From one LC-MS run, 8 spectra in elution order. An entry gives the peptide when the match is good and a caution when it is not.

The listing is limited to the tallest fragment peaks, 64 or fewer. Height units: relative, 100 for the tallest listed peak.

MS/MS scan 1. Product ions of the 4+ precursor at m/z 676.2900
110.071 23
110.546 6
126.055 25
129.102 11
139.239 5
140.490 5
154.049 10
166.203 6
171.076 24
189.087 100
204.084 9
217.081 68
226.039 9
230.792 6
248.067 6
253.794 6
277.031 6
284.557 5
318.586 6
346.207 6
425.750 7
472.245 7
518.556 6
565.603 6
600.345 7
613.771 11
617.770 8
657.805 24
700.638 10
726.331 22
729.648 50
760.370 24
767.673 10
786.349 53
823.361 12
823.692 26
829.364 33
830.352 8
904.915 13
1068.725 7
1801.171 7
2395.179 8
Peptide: SEEGLSC[+57.0215]MNKDHGC[+57.0215]SHIC[+57.0215]KEAPR, probable, 90%
Calculated monoisotopic mass: 2701.1465 Da | Species: Homo sapiens | Observed mass: 2701.131 Da | Residues the ladder does not order: S1-E2, G4-L5, C7-M8, K10-D11, G13-I17, E20-R23
Assigned peaks:
  472.25 y4+
  600.35 y5+
  760.37 y6+
  657.81 y11++
  726.33 y12++
  565.60 y14+++
  904.92 y15++
  700.64 y17+++
  729.65 y18+++
  786.35 y20+++
  829.36 y21+++
  217.08 b2+
  189.09 a2+
  248.07 internal-SC[+57.0215]
  110.07 immonium H

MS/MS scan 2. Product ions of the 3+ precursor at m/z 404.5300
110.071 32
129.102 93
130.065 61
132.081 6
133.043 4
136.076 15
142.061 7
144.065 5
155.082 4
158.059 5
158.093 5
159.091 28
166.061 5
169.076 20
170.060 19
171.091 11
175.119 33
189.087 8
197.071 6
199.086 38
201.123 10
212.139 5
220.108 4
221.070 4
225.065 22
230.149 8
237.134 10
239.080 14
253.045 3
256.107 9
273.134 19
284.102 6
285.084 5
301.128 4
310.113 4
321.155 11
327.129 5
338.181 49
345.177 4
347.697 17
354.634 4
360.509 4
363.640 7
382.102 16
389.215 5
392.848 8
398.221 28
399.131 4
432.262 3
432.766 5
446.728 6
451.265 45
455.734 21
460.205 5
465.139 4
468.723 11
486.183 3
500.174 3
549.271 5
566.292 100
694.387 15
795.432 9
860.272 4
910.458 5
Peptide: N[+0.9840]WDTKDIYR, uncertain, 55%; else NWDTKDIYR with an M+1 precursor, uncertain, 40%
Either deamidation, or the instrument picked a heavier isotope.
Species: Homo sapiens | Observed mass: 1210.568 Da
Assigned peaks for the first candidate:
  175.12 y1+
  338.18 y2+
  451.27 y3+
  566.29 y4+
  694.39 y5+
  347.70 y5++
  795.43 y6+
  398.22 y6++
  910.46 y7+
  455.73 y7++
  158.09 y1-NH3+
  321.16 y2-NH3+
  549.27 y4-NH3+
  389.22 y6-H2O++
  446.73 y7-H2O++
  284.10 b2-H2O+
  285.08 b2-NH3+
  399.13 b3-H2O+
  500.17 b4-H2O+
  212.14 internal-TK-H2O
  230.15 internal-TK
  345.18 internal-DTK
  460.21 internal-DTKD
  136.08 immonium Y
  159.09 immonium W

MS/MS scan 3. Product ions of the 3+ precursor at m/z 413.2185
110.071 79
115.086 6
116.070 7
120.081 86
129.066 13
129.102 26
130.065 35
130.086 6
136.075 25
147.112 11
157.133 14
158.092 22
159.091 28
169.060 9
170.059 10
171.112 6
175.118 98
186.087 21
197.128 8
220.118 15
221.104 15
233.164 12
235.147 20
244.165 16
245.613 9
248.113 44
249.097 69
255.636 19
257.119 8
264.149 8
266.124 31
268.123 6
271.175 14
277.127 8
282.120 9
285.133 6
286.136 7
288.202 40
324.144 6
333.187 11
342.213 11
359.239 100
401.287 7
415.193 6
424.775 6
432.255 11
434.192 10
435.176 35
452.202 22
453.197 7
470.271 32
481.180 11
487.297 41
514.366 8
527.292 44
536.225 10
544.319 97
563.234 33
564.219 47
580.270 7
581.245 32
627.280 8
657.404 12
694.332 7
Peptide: QHWELGQALR, secure, 99%
Calculated monoisotopic mass: 1236.6364 Da | Species: Homo sapiens | Observed mass: 1236.634 Da | Residues the ladder does not order: Q1-H2
Assigned peaks:
  175.12 y1+
  288.20 y2+
  359.24 y3+
  487.30 y4+
  544.32 y5+
  657.40 y6+
  266.12 b2+
  452.20 b3+
  581.25 b4+
  694.33 b5+
  158.09 y1-NH3+
  271.18 y2-NH3+
  342.21 y3-NH3+
  470.27 y4-NH3+
  527.29 y5-NH3+
  264.15 y5-NH3++
  248.11 b2-H2O+
  249.10 b2-NH3+
  434.19 b3-H2O+
  435.18 b3-NH3+
  563.23 b4-H2O+
  564.22 b4-NH3+
  282.12 b4-H2O++
  171.11 internal-LG
  186.09 internal-GQ
  324.14 internal-HW
  110.07 immonium H
  159.09 immonium W

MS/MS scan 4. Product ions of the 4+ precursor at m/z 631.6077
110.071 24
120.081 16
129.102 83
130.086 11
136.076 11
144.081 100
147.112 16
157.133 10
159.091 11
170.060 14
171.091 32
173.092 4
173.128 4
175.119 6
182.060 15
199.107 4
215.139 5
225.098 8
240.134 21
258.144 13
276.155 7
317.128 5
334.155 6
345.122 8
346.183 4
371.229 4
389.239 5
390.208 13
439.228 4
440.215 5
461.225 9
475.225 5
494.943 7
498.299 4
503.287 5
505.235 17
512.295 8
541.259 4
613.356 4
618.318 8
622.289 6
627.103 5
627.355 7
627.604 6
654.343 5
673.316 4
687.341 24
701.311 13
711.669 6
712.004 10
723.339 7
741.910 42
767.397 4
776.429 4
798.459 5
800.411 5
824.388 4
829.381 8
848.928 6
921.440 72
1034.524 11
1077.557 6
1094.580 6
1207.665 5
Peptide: EAKETLQKLPEEIQRDILLEK, probable, 90%
Calculated monoisotopic mass: 2522.3956 Da | Species: Homo sapiens | Observed mass: 2522.402 Da | Residues the ladder does not order: E1-Q7, P10-L18
Assigned peaks:
  147.11 y1+
  276.16 y2+
  389.24 y3+
  741.91 y12++
  494.94 y12+++
  798.46 y13++
  800.41 b7+
  129.10 y1-H2O+
  130.09 y1-NH3+
  258.14 y2-H2O+
  371.23 y3-H2O+
  440.22 b4-H2O+
  541.26 b5-H2O+
  654.34 b6-H2O+
  512.30 b9-H2O++
  173.09 a2+
  627.10 p-H2O++++
  627.36 p-NH3++++
  627.60 p-NH3++++ iso1

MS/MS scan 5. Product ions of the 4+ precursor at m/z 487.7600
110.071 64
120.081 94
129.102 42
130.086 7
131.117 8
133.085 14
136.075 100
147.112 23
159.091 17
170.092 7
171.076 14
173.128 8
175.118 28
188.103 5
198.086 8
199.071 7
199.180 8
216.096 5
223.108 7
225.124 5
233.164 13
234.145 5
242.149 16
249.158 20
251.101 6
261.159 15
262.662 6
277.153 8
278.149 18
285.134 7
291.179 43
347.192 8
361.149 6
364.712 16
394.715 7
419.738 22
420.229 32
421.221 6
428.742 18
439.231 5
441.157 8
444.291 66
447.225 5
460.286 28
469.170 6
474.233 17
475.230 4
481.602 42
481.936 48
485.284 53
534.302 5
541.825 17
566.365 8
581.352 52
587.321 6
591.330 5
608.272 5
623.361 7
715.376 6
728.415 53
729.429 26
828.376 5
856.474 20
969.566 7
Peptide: TQ[+0.9840]SGLQSYLLQFHGLVR, uncertain, 50%; else TQSGLQ[+0.9840]SYLLQFHGLVR, outside chance, 30%; else TQSGLQSYLLQFHGLVR with an M+1 precursor, outside chance, 5%
Species: Homo sapiens | Observed mass: 1947.011 Da
Assigned peaks for the first candidate:
  175.12 y1+
  444.29 y4+
  581.35 y5+
  291.18 y5++
  728.42 y6+
  364.71 y6++
  856.47 y7+
  428.74 y7++
  969.57 y8+
  485.28 y8++
  541.83 y9++
  623.36 y10++
  420.23 y7-NH3++
  188.10 internal-QS-CO
  198.09 internal-QS-H2O
  216.10 internal-QS
  223.11 internal-SY-CO
  242.15 internal-LQ
  249.16 internal-YL-CO
  251.10 internal-SY
  277.15 internal-YL
  285.13 internal-FH
  110.07 immonium H
  120.08 immonium F
  136.08 immonium Y

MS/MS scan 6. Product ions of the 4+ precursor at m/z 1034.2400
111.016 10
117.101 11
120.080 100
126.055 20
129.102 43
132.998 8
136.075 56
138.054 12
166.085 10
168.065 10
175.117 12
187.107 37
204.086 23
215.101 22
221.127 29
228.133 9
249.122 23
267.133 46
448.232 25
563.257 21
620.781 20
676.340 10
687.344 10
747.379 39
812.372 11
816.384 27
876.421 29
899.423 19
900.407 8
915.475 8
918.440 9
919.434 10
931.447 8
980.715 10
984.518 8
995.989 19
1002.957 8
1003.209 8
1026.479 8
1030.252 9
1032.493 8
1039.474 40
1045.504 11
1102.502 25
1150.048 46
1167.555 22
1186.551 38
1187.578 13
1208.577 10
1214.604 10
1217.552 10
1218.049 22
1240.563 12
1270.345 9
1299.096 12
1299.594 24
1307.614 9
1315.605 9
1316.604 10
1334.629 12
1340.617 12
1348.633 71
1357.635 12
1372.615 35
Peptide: DVNDEKNWGLSVYADKPETTKEQLGEFYEALDC[+57.0215]LR with an M+1 precursor, favoured, 70%; else DVNDEKNWGLSVYADKPETTKEQ[+0.9840]LGEFYEALDC[+57.0215]LR, outside chance, 10%
Species: Homo sapiens | Observed mass: 4132.931 Da (M+1 peak)
Assigned peaks for the first candidate:
  175.12 y1+
  448.23 y3+
  563.26 y4+
  676.34 y5+
  747.38 y6+
  876.42 y7+
  1039.47 y8+
  1186.55 y9+
  1315.61 y10+
  1372.62 y11+
  1150.05 y19++
  1187.58 y30+++
  215.10 b2+
  1357.64 b12+
  1240.56 b11-H2O+
  620.78 b11-H2O++
  1340.62 b12-NH3+
  187.11 a2+
  120.08 immonium F
  136.08 immonium Y
  1316.60 y10+ iso1

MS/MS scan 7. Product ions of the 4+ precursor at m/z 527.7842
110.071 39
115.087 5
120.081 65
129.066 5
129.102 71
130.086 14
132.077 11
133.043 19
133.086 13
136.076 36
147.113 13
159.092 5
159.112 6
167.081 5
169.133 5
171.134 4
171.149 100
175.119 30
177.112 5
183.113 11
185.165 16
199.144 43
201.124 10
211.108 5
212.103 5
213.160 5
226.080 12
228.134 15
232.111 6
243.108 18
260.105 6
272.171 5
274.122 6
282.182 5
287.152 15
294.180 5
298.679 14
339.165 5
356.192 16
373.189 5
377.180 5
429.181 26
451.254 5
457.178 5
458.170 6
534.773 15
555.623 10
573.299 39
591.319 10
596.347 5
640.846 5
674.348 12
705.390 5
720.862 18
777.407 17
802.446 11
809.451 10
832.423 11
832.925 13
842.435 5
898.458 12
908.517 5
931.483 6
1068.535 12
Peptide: VVLN[+0.9840]QLC[+57.0215]VLHEKTPVSDR, uncertain, 60%; else VVLNQ[+0.9840]LC[+57.0215]VLHEKTPVSDR, outside chance, 30%; else VVLNQLC[+57.0215]VLHEKTPVSDR with an M+1 precursor, outside chance, 5%
Species: Homo sapiens | Observed mass: 2107.108 Da
Assigned peaks for the first candidate:
  175.12 y1+
  377.18 y3+
  573.30 y5+
  287.15 y5++
  674.35 y6+
  802.45 y7+
  931.48 y8+
  1068.54 y9+
  534.77 y9++
  591.32 y10++
  640.85 y11++
  720.86 y12++
  777.41 y13++
  199.14 b2+
  832.42 y14-H2O++
  832.93 y14-NH3++
  171.15 a2+
  185.17 internal-VL-CO
  213.16 internal-VL
  232.11 internal-C[+57.0215]V-CO
  260.11 internal-C[+57.0215]V
  274.12 internal-LC[+57.0215]
  373.19 internal-LC[+57.0215]V
  110.07 immonium H
  133.04 immonium C(cam)

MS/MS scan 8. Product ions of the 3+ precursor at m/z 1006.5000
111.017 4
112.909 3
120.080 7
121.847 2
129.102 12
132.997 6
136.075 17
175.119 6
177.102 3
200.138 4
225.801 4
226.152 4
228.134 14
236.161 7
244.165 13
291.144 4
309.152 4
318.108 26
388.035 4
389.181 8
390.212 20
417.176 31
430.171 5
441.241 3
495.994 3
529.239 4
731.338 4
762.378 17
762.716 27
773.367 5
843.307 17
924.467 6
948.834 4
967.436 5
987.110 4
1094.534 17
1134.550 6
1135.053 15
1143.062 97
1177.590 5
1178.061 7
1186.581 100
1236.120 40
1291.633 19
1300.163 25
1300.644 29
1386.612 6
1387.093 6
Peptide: GFGGVQVSPPNENVAIYNPFRPWWER with an M+1 precursor, probable, 85%
Calculated monoisotopic mass: 3015.4780 Da | Species: Homo sapiens | Observed mass: 3016.478 Da (M+1 peak) | Residues the ladder does not order: G1-Q6, P10-E12, N13-R21, P22-E25
Assigned peaks:
  175.12 y1+
  773.37 y5+
  924.47 y14++
  1094.53 y17++
  1143.06 y18++
  1186.58 y19++
  1236.12 y20++
  1134.55 y18-NH3++
  1177.59 y19-H2O++
  1178.06 y19-NH3++
  1291.63 y21-NH3++
  529.24 b6-NH3+
  177.10 a2+
  200.14 internal-VQ-CO
  228.13 internal-VQ
  120.08 immonium F
  136.08 immonium Y
  1135.05 y18-NH3++ iso1

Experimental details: Sample from Homo sapiens. Conditions of this sample: material: urine; clinical group: healthy; extract: protein fraction (ultrafiltration retentate, digested); fraction: fraction 7-9; method: LC-MS/MS, Q Exactive. Fragmentation: HCD.